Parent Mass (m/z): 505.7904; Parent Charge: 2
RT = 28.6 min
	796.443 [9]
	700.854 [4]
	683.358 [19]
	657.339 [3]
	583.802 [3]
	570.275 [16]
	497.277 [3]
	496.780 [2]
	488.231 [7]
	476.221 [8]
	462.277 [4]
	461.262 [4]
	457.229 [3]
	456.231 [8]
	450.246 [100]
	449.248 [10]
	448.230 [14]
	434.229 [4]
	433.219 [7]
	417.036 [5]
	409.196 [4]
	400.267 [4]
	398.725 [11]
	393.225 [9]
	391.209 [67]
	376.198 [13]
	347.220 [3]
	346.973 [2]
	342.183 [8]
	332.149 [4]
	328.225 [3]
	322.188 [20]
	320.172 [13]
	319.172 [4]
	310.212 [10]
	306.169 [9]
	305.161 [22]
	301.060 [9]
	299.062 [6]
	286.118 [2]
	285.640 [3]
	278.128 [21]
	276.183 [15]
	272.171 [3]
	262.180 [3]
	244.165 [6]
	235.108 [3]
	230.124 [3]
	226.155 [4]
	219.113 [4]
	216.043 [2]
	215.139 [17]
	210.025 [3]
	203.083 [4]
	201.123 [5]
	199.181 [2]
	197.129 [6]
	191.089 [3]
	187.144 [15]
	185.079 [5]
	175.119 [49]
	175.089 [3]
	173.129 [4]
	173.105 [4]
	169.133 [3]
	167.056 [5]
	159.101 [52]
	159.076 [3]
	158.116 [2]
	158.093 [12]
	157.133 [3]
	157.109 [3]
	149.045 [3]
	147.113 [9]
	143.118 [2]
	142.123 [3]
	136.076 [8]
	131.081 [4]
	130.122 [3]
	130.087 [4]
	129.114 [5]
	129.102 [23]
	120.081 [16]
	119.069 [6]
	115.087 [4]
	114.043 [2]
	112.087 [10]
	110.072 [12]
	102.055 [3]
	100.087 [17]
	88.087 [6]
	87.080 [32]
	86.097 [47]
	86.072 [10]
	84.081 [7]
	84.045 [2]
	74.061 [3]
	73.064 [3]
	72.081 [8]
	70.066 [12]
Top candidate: LTILNHSGR, probability 99%
Molecular formula: C43H75N15O13 | Calculated monoisotopic mass: 1009.5669 Da | Precursor mass error: -0.6 ppm | Explained intensity: 29% | Backbone bonds with an ion: 7 of 8 | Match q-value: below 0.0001 | Measured neutral mass: 1009.566 Da | Residues whose order the peaks leave open: S7-G8
Interpreted peaks: 175.119 [y1], 319.172 [y3], 456.231 [y4], 570.275 [y5], 285.640 [y5++], 683.358 [y6], 342.183 [y6++], 796.443 [y7], 398.725 [y7++], 449.248 [y8++], 215.139 [b2], 328.225 [b3], 157.109 [y1-H2O], 158.093 [y1-NH3], 197.129 [b2-H2O], 310.212 [b3-H2O], 187.144 [a2], 497.277 [parent-NH3++], 74.061 [imm T], 86.097 [imm L/I], 110.072 [imm H], 112.087 [imm R-NH3], 129.114 [imm R]

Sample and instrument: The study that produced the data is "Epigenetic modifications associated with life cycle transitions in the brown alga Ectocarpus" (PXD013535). Species of origin: Ectocarpus siliculosus. Experimental condition: strain: Ec32; material: histones from isolated nuclei; extract: acid-extracted histones, SDS-PAGE gel band, protease digest. Protease for the digest: trypsin. Fragment spectra were generated by HCD and measured on Q Exactive HF-X.